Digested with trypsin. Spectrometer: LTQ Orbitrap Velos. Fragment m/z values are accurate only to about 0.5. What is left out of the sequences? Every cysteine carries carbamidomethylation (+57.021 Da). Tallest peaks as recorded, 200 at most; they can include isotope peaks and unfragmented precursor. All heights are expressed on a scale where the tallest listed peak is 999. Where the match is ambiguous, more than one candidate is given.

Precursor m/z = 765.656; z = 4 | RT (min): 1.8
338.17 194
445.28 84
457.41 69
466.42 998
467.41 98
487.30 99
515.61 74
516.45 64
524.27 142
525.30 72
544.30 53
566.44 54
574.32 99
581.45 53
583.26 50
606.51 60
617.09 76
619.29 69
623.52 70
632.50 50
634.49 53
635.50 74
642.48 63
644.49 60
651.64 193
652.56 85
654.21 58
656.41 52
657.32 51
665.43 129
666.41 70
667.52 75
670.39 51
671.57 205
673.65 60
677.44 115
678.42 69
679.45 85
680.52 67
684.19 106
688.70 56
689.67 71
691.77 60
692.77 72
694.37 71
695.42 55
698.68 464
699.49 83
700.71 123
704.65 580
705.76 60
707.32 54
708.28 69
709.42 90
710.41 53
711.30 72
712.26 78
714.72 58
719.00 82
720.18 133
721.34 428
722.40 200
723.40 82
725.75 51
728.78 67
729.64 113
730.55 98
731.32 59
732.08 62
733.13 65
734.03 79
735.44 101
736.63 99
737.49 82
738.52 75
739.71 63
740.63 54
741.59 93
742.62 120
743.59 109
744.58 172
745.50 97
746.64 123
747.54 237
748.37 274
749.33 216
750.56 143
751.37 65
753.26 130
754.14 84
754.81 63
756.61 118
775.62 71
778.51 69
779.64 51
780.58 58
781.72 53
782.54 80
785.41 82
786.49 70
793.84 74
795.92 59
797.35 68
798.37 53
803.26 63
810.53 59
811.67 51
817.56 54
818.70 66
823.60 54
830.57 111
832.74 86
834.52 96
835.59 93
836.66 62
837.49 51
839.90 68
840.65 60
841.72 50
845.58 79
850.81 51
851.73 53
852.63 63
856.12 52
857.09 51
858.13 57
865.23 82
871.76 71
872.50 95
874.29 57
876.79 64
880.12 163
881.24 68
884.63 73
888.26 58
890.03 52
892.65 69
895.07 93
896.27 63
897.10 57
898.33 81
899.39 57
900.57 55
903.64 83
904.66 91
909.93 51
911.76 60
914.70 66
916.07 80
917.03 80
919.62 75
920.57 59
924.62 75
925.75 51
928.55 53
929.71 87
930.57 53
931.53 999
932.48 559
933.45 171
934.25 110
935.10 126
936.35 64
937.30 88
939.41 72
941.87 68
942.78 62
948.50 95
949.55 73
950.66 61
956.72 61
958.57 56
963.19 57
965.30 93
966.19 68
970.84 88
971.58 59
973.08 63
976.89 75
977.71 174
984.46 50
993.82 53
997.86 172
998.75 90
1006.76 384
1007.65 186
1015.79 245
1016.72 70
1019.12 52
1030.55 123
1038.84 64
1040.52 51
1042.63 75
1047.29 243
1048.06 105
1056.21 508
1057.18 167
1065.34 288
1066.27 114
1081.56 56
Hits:
- ELTQAWAVAM[Oxidation]ALGVEDKVTVPLFEAVQK: 0.98
Modified residues: oxidation on M10
Theoretical neutral mass: 3058.6049 Da
Cleavages seen: 8 of 27
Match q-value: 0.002
Observed mass: 3058.595 Da
Peak labels: [(931.53, "y8"), (466.42, "y8 2+"), (932.48, "y8 13C"), (1056.21, "b20-H2O 2+"), (721.34, "y6"), (1006.76, "b19-H2O 2+"), (1065.34, "b20 2+"), (1015.79, "b19 2+"), (722.40, "y6 13C"), (880.12, "y16 2+"), (1030.55, "y9"), (574.32, "y5"), (834.52, "y7"), (965.30, "b18 2+"), (445.28, "y4")]